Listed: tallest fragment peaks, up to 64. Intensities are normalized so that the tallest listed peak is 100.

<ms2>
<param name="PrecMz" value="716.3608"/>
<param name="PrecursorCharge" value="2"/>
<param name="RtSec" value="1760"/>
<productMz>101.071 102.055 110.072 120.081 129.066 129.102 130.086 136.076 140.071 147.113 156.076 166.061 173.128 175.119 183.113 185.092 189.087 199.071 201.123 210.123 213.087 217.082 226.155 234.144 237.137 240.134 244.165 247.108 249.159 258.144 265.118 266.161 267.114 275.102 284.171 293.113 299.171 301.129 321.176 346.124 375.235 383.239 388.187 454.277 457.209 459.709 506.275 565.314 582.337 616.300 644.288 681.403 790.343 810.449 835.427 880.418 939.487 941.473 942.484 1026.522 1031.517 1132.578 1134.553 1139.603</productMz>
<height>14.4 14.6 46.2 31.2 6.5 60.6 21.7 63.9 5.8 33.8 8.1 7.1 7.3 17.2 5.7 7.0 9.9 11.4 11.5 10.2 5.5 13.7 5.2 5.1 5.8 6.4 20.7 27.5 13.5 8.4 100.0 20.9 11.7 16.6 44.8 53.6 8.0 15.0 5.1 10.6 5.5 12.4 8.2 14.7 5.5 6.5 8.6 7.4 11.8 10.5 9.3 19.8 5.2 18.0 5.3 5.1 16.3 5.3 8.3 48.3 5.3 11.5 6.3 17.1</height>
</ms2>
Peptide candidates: {"EYLSEEVQAVHK": "high"}
Mods: none
Formula: C63H98N16O22
Monoisotopic mass: 1430.7042 Da
Mass error: +2.0 ppm
Explained intensity: 70%
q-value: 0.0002
Source protein: Ubiquitin carboxyl-terminal hydrolase 39 (USP39, Q53GS9)
Taxon: Homo sapiens
Residues whose order the peaks leave open: E1-Y2
Peak assignments: Imm-Q 101.071, a1 102.055, Imm-H 110.072, y1-H2O 129.102, y1-NH3 130.086, Imm-Y 136.076, y1 147.113, internal LS-CO 173.128, internal LS-H2O 183.113, internal SE-CO 189.087, internal SE-H2O 199.071, internal LS 201.123, internal SE 217.082, internal VH 237.137, a2 265.118, y2-H2O 266.161, b2-H2O 275.102, y2 284.171, b2 293.113, internal VQA 299.171, internal SEE 346.124, y3 383.239, b3-H2O 388.187, y4 454.277, y5-NH3 565.314, y5 582.337, y6 681.403, y7 810.449, y8 939.487, y9 1026.522, y10 1139.603

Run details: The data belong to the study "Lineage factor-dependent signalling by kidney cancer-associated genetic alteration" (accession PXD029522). The sample analysed here came from Homo sapiens. The sample: material: cells; health: clear cell renal cell carcinoma; treatment: anti-PAX8 pull-down. The digest was prepared with trypsin. Which instrument and fragmentation? Q Exactive and HCD.